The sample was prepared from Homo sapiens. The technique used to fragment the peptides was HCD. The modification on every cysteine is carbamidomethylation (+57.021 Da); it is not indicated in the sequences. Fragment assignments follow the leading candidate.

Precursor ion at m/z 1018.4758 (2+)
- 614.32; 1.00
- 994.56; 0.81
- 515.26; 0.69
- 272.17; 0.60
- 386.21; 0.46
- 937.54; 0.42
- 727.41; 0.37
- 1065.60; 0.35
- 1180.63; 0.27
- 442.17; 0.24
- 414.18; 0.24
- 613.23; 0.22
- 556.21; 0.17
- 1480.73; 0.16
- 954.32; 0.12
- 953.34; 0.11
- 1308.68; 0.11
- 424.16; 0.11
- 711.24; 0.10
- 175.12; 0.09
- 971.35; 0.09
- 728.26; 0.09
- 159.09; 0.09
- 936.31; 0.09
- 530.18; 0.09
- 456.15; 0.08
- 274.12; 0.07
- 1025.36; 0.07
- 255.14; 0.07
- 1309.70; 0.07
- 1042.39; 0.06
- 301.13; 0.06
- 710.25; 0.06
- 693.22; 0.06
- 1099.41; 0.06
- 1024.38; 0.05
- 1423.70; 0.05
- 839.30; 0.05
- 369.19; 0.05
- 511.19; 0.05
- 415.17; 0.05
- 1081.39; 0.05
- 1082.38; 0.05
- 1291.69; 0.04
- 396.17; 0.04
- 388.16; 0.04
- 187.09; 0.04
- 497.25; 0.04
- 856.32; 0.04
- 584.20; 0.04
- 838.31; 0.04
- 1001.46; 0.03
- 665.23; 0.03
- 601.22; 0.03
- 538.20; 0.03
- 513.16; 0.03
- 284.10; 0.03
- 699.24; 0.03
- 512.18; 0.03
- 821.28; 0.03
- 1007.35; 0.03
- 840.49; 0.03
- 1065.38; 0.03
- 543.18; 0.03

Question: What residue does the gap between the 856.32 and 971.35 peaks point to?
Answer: That is a gap of 115.03, so it matches aspartate (D) (residue mass 115.03).

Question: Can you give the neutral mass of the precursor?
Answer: It comes to 2034.937 Da, via (m/z − 1.00728) × 2.

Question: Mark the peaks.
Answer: 175.12 = y1 +R, 272.17 = y2 +P, 386.21 = y3 +N, 515.26 = y4 +E, 614.32 = y5 +V, 727.41 = y6 +L, 840.49 = y7 +L, 937.54 = y8 +P, 994.56 = y9 +G, 1065.60 = y10 +A, 1180.63 = y11 +D, 1308.68 = y12 +Q, 1423.70 = y13 +D, 1480.73 = y14 +G, 442.17 = b4, 556.21 = b5 +N, 613.23 = b6 +G, 728.26 = b7 +D, 856.32 = b8 +Q, 971.35 = b9 +D, 1042.39 = b10 +A, 1099.41 = b11 +G, 255.14 = y2-NH3, 369.19 = y3-NH3, 497.25 = y4-H2O, 424.16 = b4-H2O, 538.20 = b5-H2O, 710.25 = b7-H2O, 711.24 = b7-NH3, 838.31 = b8-H2O, 839.30 = b8-NH3, 953.34 = b9-H2O, 954.32 = b9-NH3, 1024.38 = b10-H2O, 1025.36 = b10-NH3, 1081.39 = b11-H2O, 1082.38 = b11-NH3, 414.18 = a4, 274.12 = int(SW), 301.13 = int(WN), 388.16 = int(SWN), 159.09 = W immonium

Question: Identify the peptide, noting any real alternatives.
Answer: [Gln->pyro-Glu]-QGSWNGDQDAGPLLVENPR - near certain, 99%

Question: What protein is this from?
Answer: Neuroligin-3 (NLGN3, Q9NZ94), residues 684 to 702.

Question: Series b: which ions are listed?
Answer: b4, b5, b6, b7, b8, b9, b10 and b11.

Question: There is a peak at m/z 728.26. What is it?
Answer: The signal at m/z 728.26 is annotated b7: the first 7 residues (QGSWNGD), charge 1+.